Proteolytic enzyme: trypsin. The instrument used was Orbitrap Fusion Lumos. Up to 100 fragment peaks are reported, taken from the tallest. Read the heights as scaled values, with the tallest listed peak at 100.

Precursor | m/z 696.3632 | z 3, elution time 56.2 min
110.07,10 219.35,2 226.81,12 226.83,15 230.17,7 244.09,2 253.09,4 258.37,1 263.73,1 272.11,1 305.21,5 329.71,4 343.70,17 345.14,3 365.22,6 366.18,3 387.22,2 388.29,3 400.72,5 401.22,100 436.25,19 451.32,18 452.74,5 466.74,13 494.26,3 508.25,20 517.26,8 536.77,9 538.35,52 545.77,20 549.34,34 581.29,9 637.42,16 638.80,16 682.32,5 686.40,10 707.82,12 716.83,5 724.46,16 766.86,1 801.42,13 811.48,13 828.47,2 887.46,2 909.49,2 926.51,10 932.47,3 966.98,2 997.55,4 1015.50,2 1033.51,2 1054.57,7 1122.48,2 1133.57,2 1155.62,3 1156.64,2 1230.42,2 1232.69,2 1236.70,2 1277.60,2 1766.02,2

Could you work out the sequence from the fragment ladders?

Precursor record: m/z 696.3632 | charge 3+ | neutral mass 2086.068 Da.

From the C-terminus, the y series, with water plus one proton (19.018) as its origin:
y1 451.32: +432.30 = K(+304.21)
y2 538.35: +87.03 = S
y3 637.42: +99.07 = V
y4 724.46: +87.04 = S
y5 811.48: +87.02 = S
y6 926.51: +115.03 = D
y7 997.55: +71.04 = A
y8 1054.57: +57.02 = G
y9 1155.62: +101.05 = T
What is left from the last y ion to MH+: 931.46 = an unread stretch

The b ladder begins at 1.007 (a proton) and is read from the N-terminus:
b1 436.25: +435.24 = M with the terminal +304.21
b2 549.34: +113.09 = L/I
b3 686.40: +137.06 = H
b4 801.42: +115.02 = D
b5 932.47: +131.05 = M
b6 1033.51: +101.04 = T

The match is the peptide [+304.2071]-MLHDMTGADSSVSK[+304.2071]. Its calculated mass is 2086.068 Da. The steps do not tell L from I, so the letters chosen there are not shown by the ladders.

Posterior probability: 0.99
Peak labels:
* 110.07 = imm(H)
* 244.09 = int(GAD)
* 253.09 = int(HD)
* 305.21 = intact tag
* 343.70 = b3++
* 345.14 = int(TGAD)
* 366.18 = int(LHD)
* 401.22 = b4++
* 436.25 = b1
* 451.32 = y1
* 466.74 = b5++
* 508.25 = b6-H2O++
* 517.26 = b6++
* 536.77 = b7-H2O++
* 538.35 = y2
* 545.77 = b7++
* 549.34 = b2
* 581.29 = b8++
* 637.42 = y3
* 638.80 = b9++
* 682.32 = b10++
* 686.40 = b3
* 716.83 = b11-H2O++
* 724.46 = y4
* 801.42 = b4
* 811.48 = y5
* 909.49 = y6-NH3
* 926.51 = y6
* 932.47 = b5
* 997.55 = y7
* 1015.50 = b6-H2O
* 1033.51 = b6
* 1054.57 = y8
* 1155.62 = y9